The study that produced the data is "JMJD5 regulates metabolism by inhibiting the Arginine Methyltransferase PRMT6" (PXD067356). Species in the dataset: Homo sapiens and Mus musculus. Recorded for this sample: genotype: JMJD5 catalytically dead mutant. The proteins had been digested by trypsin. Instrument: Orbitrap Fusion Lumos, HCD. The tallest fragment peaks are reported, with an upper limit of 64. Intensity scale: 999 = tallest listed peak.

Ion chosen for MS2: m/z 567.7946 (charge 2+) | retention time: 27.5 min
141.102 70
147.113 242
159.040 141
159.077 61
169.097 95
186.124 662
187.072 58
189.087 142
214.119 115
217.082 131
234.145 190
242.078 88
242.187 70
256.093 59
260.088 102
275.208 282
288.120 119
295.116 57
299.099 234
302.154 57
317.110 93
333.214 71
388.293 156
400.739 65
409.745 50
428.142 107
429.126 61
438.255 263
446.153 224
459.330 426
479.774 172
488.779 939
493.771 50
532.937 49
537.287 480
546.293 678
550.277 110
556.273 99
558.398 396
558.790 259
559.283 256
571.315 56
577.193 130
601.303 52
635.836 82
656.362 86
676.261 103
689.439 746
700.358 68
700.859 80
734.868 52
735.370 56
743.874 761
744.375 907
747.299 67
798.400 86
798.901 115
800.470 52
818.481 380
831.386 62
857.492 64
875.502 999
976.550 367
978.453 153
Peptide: (carb)-DTGEMVALKK
Chance of being right: 90%
Modifications: carbamylation on the N-terminus | Error: -0.4 ppm | Bonds covered: 9 of 9 | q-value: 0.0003 | Order taken from the database: none
Annotated peaks: 875.502 (y8), 488.779 (y9 2+), 689.439 (y6), 459.330 (y4), 558.398 (y5), 818.481 (y7), 976.550 (y9), 275.208 (y2), 438.255 (y8 2+), 558.790 (prec-H2O 2+), 559.283 (prec-NH3 2+), 147.113 (y1), 299.099 (b3-H2O), 446.153 (b4), 479.774 (y9-H2O 2+), 388.293 (y3), 159.040 (b1), 577.193 (b5), 288.120 (TGE internal), 428.142 (b4-H2O), 676.261 (b6), 260.088 (b2), 317.110 (b3), 242.078 (b2-H2O), 242.187 (LK internal), 747.299 (b7), 400.739 (y7-H2O 2+), 857.492 (y8-H2O), 159.077 (TG internal), 187.072 (GE internal), 302.154 (MVA internal), 800.470 (y7-H2O), 409.745 (y7 2+)